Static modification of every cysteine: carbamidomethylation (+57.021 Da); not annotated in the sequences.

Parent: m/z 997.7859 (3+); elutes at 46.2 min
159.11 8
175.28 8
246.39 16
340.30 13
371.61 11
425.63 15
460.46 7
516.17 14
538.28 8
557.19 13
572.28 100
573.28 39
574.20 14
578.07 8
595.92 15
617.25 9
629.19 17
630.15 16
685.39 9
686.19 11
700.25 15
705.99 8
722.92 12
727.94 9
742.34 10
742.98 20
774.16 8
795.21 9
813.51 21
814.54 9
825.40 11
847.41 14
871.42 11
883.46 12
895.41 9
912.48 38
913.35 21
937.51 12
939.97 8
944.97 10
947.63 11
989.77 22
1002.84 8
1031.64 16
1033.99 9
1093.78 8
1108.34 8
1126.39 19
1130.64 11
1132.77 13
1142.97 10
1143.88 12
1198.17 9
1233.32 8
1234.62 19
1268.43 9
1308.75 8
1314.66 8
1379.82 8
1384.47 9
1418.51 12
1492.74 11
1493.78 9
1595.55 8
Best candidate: HQSYILAVNDQETGSDTTCWLPNDAR
Assignment confidence: 99%
Formula: C126H191N37O46S | Calculated mass: 2990.3465 Da | Explained intensity: 47% | Bonds covered: 14 of 25 | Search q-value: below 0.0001 | Taxon: Homo sapiens | Measured neutral mass: 2990.336 Da
Fragment ions:
ion	m/z
imm(W)	159.11
y1	175.28
y2	246.39
b6(2+)	371.61
b4	516.17
y5	572.28
y5 M+1	573.28
y10(2+)	617.25
b5	629.19
y6	685.39
b12(2+)	700.25
b6	742.34
b7	813.51
b7 M+1	814.54
y7	871.42
b8-NH3	895.41
b8	912.48
b8 M+1	913.35
y8 or y18-H2O(2+)	1031.64
y9	1132.77
y13	1492.74
y13 M+1	1493.78

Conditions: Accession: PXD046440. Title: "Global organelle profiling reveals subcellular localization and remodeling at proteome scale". Species in the dataset: Homo sapiens and Human coronavirus OC43. The study maps the subcellular location of human proteins by immuno-capture of organelles and subcellular structures from HEK293 cells carrying CRISPR-introduced endogenous tags, followed by mass spectrometry. It also profiles how protein localization changes after infection with coronavirus OC43. A centrifugation-based nuclear/organelle/cytosol fractionation complements the immunoprecipitations. Sample conditions: strain: HEK293; material: cells. Protease used: trypsin. The instrument was Orbitrap Fusion Lumos, and the fragmentation method was HCD. Expect fragment mass errors of up to 0.5 m/z.